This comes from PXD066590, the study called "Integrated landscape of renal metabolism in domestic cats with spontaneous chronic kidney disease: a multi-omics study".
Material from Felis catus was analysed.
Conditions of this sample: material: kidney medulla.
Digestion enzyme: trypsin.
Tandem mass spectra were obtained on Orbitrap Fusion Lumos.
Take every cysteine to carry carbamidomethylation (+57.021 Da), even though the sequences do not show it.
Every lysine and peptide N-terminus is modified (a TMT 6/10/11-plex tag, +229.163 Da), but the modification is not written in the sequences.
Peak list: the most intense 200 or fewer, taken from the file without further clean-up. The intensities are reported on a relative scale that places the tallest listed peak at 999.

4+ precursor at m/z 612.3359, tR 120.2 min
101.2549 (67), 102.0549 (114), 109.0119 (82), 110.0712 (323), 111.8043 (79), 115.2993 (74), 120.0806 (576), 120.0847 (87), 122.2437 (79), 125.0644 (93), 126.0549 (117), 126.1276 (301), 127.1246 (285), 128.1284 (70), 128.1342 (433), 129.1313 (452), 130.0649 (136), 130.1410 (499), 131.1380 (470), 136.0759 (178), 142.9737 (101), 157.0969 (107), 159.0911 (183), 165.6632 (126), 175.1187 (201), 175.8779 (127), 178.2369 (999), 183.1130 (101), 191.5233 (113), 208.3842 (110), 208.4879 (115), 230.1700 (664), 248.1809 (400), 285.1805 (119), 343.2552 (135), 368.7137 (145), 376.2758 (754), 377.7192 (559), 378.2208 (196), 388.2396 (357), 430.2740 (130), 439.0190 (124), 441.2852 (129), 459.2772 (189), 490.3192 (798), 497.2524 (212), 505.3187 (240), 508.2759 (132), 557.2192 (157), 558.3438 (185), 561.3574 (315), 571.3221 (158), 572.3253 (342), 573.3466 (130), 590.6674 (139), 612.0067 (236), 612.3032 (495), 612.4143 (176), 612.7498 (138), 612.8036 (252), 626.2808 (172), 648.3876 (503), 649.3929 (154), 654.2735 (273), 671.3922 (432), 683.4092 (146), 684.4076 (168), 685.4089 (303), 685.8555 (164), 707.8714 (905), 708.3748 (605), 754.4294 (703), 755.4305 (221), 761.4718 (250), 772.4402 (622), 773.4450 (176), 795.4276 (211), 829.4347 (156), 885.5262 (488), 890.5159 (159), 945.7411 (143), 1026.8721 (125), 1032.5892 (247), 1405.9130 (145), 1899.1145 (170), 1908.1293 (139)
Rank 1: SAPSVTLFPPSNEELSANK (very strong)
Modifications: only the fixed ones; Monoisotopic mass: 2445.3157 Da; Mass error: -0.5 ppm; Matched intensity: 55%; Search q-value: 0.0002; Measured neutral mass: 2445.314 Da; Residues whose order the peaks leave open: S1-A2, P3-S4, P9-E13
Ions assigned: 102.0549: imm. E, 120.0806: imm. F, 126.1276: reporter ion, 127.1246: reporter ion, 128.1284: reporter ion, 128.1342: reporter ion, 129.1313: reporter ion, 130.1410: reporter ion, 131.1380: reporter ion, 230.1700: cleaved tag, 376.2758: y(1), 388.2396: b(2), 490.3192: y(2), 557.2192: internal PSNEE, 561.3574: y(3), 572.3253: b(4), 648.3876: y(4), 649.3929: y(4) M+1, 654.2735: internal PPSNEE, 671.3922: b(5), 707.8714: y(11)++, 708.3748: y(11)++ M+1, 754.4294: b(6)-H2O, 755.4305: b(6)-H2O M+1, 761.4718: y(5), 772.4402: b(6), 773.4450: b(6) M+1, 829.4347: y(13)-NH3++, 885.5262: b(7), 890.5159: y(6), 1032.5892: b(8)